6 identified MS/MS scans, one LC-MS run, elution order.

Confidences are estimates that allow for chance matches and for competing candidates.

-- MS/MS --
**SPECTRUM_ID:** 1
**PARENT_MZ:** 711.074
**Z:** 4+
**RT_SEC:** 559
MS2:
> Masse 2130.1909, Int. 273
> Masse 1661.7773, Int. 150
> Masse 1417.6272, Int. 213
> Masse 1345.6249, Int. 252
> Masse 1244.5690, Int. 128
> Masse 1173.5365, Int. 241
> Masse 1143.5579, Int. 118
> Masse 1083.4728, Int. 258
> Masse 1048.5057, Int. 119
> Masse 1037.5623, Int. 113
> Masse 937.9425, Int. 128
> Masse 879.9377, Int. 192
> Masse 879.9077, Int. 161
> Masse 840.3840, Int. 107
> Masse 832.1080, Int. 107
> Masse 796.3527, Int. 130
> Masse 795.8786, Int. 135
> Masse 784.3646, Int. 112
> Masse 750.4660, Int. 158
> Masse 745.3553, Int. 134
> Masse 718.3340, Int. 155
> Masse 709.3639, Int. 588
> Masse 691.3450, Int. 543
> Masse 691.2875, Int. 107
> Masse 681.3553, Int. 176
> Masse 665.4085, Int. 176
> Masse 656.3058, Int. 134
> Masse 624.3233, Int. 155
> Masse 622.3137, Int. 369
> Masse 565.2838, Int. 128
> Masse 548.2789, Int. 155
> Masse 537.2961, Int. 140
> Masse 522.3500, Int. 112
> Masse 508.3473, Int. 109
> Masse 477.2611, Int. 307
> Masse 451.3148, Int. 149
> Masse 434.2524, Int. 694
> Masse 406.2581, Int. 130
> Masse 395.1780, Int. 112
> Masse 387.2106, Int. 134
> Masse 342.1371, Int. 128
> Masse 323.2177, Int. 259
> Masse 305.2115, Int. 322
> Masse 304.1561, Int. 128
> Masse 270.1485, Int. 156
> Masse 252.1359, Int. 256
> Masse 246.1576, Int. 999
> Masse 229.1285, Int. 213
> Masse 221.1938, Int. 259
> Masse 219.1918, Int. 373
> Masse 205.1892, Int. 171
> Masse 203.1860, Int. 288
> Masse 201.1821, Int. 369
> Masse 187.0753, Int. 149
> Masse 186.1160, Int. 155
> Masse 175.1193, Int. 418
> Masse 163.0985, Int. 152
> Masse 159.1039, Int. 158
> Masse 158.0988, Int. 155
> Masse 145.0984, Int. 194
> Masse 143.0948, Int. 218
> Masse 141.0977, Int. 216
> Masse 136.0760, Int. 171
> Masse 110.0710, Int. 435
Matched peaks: 175.1193 y1, 229.1285 y2-NH3, 246.1576 y2, 305.2115 tag ion, 406.2581 a1, 434.2524 b1, 537.2961 a2, 622.3137 b3, 691.3450 b4-H2O, 718.3340 y6, 745.3553 y14^2+, 795.8786 y15^2+, 840.3840 b5, 879.9077 y17^2+, 1083.4728 b7, 1661.7773 y16
Top hit: (+304.21)-EMGSMQDPATAGASQSNREEVDAR (90%)
Monoisotopic mass: 2840.2972 Da | Explained intensity: 35% | Bonds covered: 10 of 23 | Source protein: RRM domain-containing protein (Ahy_A03g010582, A0A445DMT5) | Residues: 45-68 | Species: Arachis hypogaea

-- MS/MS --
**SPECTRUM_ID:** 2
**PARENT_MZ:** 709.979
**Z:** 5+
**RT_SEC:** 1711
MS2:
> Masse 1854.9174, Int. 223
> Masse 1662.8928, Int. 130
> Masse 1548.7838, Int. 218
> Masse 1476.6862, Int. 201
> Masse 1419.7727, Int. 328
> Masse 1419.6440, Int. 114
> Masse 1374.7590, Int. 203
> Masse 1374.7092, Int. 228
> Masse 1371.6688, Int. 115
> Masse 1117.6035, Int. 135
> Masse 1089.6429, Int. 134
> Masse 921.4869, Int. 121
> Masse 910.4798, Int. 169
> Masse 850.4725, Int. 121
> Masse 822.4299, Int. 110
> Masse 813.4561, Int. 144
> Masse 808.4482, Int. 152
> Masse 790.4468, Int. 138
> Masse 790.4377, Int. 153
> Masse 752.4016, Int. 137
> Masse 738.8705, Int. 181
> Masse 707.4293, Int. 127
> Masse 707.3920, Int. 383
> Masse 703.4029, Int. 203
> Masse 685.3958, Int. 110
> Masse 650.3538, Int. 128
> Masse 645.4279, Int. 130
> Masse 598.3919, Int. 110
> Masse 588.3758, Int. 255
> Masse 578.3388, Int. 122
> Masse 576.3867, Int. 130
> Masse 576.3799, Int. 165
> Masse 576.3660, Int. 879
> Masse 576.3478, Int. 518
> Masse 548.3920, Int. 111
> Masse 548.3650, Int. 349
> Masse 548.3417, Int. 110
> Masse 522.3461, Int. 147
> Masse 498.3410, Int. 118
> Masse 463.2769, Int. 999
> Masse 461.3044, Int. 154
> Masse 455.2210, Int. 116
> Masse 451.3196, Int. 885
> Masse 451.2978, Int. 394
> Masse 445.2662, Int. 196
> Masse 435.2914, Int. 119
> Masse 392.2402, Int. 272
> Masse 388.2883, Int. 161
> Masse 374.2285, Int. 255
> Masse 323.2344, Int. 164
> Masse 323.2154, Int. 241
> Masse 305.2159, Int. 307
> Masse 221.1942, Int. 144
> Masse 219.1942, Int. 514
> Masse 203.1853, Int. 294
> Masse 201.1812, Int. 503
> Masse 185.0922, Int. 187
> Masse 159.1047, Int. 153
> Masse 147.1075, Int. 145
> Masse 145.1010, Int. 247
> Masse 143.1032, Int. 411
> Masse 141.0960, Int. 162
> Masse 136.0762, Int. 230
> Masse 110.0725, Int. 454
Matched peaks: 110.0725 immonium H, 392.2402 b1, 435.2914 a2, 445.2662 b2-H2O, 451.3196 y1, 463.2769 b2, 548.3650 a3, 576.3660 b3, 588.3758 y2, 685.3958 y3-H2O, 703.4029 y3, 790.4468 b5-H2O, 808.4482 b5, 850.4725 y4, 1117.6035 y14-NH3^2+, 1374.7092 y9
Top hit: (+304.21)-SAIMTTATTLDNTNK(+304.21)PIQDAFDHK(+304.21) (90%)
Monoisotopic mass: 3544.8964 Da | Explained intensity: 36% | Bonds covered: 9 of 23

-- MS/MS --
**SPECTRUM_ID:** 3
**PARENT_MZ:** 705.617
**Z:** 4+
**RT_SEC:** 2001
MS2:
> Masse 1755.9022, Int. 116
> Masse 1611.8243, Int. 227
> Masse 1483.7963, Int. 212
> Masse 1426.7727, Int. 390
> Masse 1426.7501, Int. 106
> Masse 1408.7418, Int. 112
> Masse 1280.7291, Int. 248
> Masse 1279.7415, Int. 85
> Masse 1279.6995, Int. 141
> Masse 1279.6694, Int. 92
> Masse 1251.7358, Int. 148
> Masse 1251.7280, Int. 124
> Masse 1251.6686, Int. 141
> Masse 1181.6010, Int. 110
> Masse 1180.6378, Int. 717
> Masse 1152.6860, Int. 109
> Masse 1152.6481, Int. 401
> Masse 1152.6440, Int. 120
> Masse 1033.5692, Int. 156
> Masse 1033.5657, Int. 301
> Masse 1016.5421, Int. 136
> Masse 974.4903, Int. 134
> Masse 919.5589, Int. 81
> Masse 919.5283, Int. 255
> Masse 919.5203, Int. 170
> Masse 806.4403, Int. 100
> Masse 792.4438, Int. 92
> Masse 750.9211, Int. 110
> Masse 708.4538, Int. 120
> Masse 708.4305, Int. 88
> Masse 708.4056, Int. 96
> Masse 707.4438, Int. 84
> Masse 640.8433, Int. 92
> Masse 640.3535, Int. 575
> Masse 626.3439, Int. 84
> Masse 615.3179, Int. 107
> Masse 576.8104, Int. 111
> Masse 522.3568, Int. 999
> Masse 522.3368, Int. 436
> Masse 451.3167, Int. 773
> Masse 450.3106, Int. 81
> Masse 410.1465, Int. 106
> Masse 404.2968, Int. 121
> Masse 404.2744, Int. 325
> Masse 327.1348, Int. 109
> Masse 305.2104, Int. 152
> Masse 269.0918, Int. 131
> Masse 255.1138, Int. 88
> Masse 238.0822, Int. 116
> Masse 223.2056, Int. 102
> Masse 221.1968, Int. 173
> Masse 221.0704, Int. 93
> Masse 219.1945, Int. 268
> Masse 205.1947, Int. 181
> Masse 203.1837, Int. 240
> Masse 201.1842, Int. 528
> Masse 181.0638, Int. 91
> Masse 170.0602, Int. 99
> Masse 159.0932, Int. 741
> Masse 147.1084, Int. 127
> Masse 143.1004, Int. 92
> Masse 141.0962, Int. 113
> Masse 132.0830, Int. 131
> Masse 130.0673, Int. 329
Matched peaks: 159.0932 immonium W, 305.2104 tag ion, 404.2744 b1, 451.3167 y1, 522.3568 y2, 640.3535 b8^2+, 707.4438 b3, 708.4305 y3, 919.5283 b5, 1016.5421 b6-NH3, 1033.5692 b6, 1152.6440 a7, 1180.6378 b7, 1279.6995 b8, 1426.7727 b9, 1483.7963 b10, 1755.9022 b13
Top hit: (+304.21)-VFRPDNFVFGQSGAGNNWAK(+304.21) (99%)
Monoisotopic mass: 2818.4765 Da | Explained intensity: 45% | Bonds covered: 12 of 19

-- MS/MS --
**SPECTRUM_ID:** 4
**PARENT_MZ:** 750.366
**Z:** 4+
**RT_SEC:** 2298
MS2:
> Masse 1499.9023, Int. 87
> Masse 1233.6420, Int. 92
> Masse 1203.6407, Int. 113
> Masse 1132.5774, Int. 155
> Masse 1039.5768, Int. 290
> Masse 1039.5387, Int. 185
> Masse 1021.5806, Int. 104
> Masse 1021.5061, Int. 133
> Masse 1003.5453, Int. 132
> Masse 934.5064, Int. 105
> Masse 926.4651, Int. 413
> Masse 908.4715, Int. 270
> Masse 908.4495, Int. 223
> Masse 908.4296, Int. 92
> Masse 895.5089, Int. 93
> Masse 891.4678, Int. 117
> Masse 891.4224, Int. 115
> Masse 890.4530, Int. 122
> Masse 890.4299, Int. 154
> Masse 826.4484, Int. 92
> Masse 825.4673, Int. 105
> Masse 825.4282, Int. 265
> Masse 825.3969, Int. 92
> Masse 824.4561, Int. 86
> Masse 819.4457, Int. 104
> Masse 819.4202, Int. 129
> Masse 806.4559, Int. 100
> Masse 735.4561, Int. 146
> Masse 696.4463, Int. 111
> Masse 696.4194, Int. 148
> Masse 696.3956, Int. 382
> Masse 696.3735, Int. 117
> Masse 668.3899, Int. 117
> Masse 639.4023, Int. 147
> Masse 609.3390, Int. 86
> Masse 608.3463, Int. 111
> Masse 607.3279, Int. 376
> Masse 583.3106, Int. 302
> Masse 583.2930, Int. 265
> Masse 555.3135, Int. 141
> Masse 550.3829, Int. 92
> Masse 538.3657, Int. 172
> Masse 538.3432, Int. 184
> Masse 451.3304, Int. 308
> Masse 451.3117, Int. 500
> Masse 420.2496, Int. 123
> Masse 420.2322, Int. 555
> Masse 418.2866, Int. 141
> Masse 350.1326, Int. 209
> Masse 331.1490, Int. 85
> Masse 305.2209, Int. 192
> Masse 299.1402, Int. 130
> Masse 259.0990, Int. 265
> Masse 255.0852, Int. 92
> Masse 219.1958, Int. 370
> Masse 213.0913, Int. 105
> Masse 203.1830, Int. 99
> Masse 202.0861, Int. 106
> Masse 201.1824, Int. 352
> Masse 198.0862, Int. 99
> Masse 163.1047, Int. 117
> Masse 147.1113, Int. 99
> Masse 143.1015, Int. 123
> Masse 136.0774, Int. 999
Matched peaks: 136.0774 immonium Y, 350.1326 internal YGE, 420.2322 b1, 451.3117 y1, 538.3432 y2, 555.3135 a2, 583.3106 b2, 639.4023 y3, 668.3899 a3, 696.3956 b3, 696.4194 y4, 806.4559 y6-H2O, 825.4282 b4, 895.5089 y7, 908.4715 b5-H2O, 926.4651 b5, 1039.5768 b6
Top hit: (+304.21)-DYLETLYYGEYMNSGAGAGTSK(+304.21) (99%)
Monoisotopic mass: 2997.4527 Da | Explained intensity: 43% | Bonds covered: 11 of 21 | Source protein: Pectinesterase (Ahy_A05g025042, A0A445D7V0) | Residues: 490-511 | Species: Arachis hypogaea

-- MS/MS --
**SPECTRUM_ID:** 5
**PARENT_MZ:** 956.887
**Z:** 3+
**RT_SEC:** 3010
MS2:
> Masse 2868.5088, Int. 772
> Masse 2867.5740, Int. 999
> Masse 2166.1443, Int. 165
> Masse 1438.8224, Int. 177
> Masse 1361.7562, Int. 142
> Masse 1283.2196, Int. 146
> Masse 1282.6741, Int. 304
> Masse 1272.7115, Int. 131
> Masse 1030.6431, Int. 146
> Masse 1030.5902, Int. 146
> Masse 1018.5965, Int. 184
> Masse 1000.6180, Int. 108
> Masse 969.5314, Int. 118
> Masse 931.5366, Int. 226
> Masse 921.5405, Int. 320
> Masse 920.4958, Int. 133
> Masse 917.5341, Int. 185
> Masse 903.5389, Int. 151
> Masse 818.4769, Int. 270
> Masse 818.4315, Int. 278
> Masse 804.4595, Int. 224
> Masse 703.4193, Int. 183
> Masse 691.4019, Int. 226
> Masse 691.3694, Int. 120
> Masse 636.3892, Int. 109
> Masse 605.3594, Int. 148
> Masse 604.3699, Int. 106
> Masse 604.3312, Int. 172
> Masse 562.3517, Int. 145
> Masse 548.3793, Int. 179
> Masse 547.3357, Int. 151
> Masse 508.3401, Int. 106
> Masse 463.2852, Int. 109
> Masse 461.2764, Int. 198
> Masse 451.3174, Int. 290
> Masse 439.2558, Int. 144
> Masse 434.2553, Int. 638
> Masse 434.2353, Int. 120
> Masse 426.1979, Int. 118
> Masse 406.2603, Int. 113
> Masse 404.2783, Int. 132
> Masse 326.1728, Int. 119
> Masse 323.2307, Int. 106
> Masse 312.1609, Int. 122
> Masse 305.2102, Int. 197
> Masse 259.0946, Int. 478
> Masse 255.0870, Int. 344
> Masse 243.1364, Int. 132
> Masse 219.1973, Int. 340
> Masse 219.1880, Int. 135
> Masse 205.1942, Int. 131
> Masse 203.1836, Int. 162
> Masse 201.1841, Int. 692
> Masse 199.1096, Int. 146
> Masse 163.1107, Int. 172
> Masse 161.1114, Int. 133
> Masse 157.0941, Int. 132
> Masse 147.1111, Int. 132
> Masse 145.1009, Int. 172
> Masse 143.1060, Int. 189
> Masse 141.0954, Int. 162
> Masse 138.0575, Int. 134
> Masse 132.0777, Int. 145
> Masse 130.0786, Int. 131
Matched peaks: 305.2102 tag ion, 406.2603 a1, 434.2553 b1, 451.3174 y1, 461.2764 y6^2+, 508.3401 y2, 547.3357 b2, 562.3517 y3-NH3, 604.3699 b3, 636.3892 y4, 691.4019 y10^2+, 703.4193 b4, 903.5389 y6-H2O, 921.5405 y6, 931.5366 b6, 969.5314 y16^2+, 1030.5902 b7, 1272.7115 b9, 1438.8224 y11, 2166.1443 y18
Top hit: (+304.21)-ELGVDLVIEGTGVFVDREGAGK(+304.21) (99%)
Monoisotopic mass: 2867.5854 Da | Explained intensity: 29% | Bonds covered: 13 of 21

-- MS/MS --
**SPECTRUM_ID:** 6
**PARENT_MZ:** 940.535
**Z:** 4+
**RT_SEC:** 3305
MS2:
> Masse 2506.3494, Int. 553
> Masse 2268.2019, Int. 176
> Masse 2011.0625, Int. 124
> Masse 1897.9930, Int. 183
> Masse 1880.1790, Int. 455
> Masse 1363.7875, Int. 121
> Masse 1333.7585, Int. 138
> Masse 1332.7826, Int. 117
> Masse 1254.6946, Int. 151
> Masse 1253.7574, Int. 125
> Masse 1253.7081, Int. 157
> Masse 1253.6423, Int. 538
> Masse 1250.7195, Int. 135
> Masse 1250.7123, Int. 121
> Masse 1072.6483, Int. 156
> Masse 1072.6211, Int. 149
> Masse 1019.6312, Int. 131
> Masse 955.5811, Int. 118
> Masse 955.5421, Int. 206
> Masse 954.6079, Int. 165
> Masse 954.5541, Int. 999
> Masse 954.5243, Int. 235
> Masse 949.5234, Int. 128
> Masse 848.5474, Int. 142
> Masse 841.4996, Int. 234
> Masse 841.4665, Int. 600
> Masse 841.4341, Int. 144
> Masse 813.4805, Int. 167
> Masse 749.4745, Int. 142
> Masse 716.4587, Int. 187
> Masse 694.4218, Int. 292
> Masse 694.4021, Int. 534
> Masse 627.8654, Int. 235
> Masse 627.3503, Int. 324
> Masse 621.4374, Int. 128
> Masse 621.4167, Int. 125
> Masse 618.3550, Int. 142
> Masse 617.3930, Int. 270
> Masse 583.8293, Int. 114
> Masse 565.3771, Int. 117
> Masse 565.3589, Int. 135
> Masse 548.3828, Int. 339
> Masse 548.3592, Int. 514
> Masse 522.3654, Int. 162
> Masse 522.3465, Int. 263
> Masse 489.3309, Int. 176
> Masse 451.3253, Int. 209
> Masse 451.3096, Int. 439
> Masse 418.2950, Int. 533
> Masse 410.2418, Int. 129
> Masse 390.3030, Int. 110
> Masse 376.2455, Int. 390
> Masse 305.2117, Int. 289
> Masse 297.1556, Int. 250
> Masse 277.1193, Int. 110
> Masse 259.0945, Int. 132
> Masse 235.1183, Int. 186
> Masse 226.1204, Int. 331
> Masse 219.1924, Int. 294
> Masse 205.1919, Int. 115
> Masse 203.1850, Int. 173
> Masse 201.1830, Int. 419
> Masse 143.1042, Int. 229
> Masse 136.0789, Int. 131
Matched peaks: 297.1556 internal PQA, 305.2117 tag ion, 390.3030 a1, 418.2950 b1, 451.3253 y1, 522.3465 y2, 565.3589 b2, 621.4167 y3, 694.4021 b3, 749.4745 y4, 813.4805 a4, 841.4665 b4, 848.5474 y5, 949.5234 y14^2+, 954.5541 b5, 1019.6312 y7, 1250.7123 b8, 1253.6423 b18^2+, 1253.7081 y9, 1363.7875 b9, 1897.9930 y14, 2011.0625 y15, 2268.2019 y17, 2506.3494 b18
Top hit: (+304.21)-LFEFLPQAIQEQLMLERDPHGNVQVAK(+304.21) (99%)
Monoisotopic mass: 3758.0439 Da | Explained intensity: 44% | Bonds covered: 17 of 26 | Source protein: Pyrophosphate--fructose 6-phosphate 1-phosphotransferase subunit beta (PFP-BETA, A0A445DJS6) | Residues: 444-470 | Species: Arachis hypogaea

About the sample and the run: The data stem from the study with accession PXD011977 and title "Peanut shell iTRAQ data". The sample analysed here came from Arachis hypogaea. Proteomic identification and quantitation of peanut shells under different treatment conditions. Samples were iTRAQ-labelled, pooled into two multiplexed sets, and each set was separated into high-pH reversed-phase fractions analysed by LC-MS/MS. Experimental condition: run type: fraction series; material: shell; extract: high-pH reversed-phase peptide fraction; itraq channels: mixed treatment conditions. Peptides were produced with trypsin as the protease. Mass spectrometer used: TripleTOF 5600.